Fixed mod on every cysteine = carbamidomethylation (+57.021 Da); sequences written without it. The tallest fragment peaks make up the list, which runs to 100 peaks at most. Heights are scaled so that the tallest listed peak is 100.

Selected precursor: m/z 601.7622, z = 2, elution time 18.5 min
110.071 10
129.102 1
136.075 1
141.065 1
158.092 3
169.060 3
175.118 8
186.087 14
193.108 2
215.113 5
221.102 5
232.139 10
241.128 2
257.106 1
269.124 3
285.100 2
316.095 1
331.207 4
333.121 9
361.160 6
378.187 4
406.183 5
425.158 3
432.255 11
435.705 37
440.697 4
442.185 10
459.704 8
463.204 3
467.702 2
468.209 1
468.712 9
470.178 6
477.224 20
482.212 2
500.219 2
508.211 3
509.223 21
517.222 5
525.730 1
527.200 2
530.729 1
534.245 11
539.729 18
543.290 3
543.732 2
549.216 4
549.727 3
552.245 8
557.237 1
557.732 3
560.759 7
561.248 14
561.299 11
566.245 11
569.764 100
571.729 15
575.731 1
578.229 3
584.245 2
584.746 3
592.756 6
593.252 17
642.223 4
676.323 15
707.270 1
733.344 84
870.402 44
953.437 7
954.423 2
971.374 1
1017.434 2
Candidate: ANM[Oxidation]HGDETVGR - 99%
Modifications: oxidation on M3
Formula: C46H75N17O19S
Monoisotopic mass: 1201.5146 Da
Intensity explained: 78%
Precursor neutral mass: 1201.510 Da
Order not fixed by the main ion series: none
Interpreted peaks: imm. H 110.071; a2 158.092; b2-NH3 169.060; y1 175.118; b2 186.087; y2-NH3 215.113; y2 232.139; M[Oxidation]H-CO internal 257.106; b3-CH4SO 269.124; M[Oxidation]H internal 285.100; b3-NH3 316.095; y3 331.207; b3 333.121; b4-CH4SO 406.183; y4 432.255; y8²⁺ 435.705; a4 442.185; b5-CH4SO 463.204; b4 470.178; y9-CH4SO²⁺ 477.224; y9-H2O²⁺ 500.219; y9²⁺ 509.223; b5 527.200; y10-CH4SO²⁺ 534.245; y5-H2O 543.290; y10-H2O²⁺ 557.237; y10-NH3²⁺ 557.732; y5 561.299; y10²⁺ 566.245; precursor-CH4SO²⁺ 569.764; b6-CH4SO 578.229; precursor-H2O²⁺ 592.756; precursor-NH3²⁺ 593.252; b6 642.223; y6 676.323; b7-CH4SO 707.270; y7 733.344; y8 870.402; y9-CH4SO 953.437; y9 1017.434

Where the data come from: The sample was sourced from Homo sapiens. Ion dissociation was performed by HCD.